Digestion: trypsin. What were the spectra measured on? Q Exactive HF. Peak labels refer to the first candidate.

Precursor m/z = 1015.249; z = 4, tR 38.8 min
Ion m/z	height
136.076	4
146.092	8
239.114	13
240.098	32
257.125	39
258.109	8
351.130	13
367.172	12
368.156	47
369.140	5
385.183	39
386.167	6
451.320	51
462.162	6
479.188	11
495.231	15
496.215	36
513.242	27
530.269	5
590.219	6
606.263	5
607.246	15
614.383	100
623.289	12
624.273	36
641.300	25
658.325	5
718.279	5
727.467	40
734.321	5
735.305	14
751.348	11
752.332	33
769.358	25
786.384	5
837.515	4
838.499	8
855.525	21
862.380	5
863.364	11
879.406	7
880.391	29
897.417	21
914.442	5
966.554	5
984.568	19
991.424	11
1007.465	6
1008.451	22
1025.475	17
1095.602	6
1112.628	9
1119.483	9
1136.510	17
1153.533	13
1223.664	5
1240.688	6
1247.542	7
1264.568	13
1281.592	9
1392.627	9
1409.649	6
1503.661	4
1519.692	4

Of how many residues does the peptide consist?
Residue count: 29.

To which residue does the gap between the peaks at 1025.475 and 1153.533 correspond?
They sit 128.058 apart, and that matches glutamine (Q) (residue mass 128.059).

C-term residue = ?
The residue is lysine (K).

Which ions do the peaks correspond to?
451.320 is y1 +K[TMTpro], 614.383 is y2 +Y, 727.467 is y3 +L, 855.525 is y4 +Q, 984.568 is y5 +E, 1112.628 is y6 +Q, 1240.688 is y7 +Q, 257.125 is b2 +QQ, 385.183 is b3 +Q, 513.242 is b4 +Q, 641.300 is b5 +Q, 769.358 is b6 +Q, 897.417 is b7 +Q, 1025.475 is b8 +Q, 1153.533 is b9 +Q, 1281.592 is b10 +Q, 1409.649 is b11 +Q, 837.515 is y4-H2O, 838.499 is y4-NH3, 966.554 is y5-H2O, 1095.602 is y6-NH3, 1223.664 is y7-NH3, 239.114 is b2-H2O, 240.098 is b2-NH3, 367.172 is b3-H2O, 368.156 is b3-NH3, 495.231 is b4-H2O, 496.215 is b4-NH3, 623.289 is b5-H2O, 624.273 is b5-NH3, 751.348 is b6-H2O, 752.332 is b6-NH3, 879.406 is b7-H2O, 880.391 is b7-NH3, 1007.465 is b8-H2O, 1008.451 is b8-NH3, 1136.510 is b9-NH3, 1264.568 is b10-NH3, 1392.627 is b11-NH3, 1519.692 is b12-H2O, 258.109 is QE internal, 386.167 is QQE internal, 136.076 is Imm-Y

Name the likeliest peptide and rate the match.
1) QQQQQQQQQQQQQQQQQQQQQQQQEQLYK[TMTpro], confident, 99%

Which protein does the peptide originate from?
Proline-rich coiled-coil 2B (Prrc2b, D3ZZ51), residues 639 to 667.

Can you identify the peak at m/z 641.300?
It is b5 at m/z 641.300: the first 5 residues (QQQQQ), charge 1+.

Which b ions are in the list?
b2, b3, b4, b5, b6, b7, b8, b9, b10 and b11.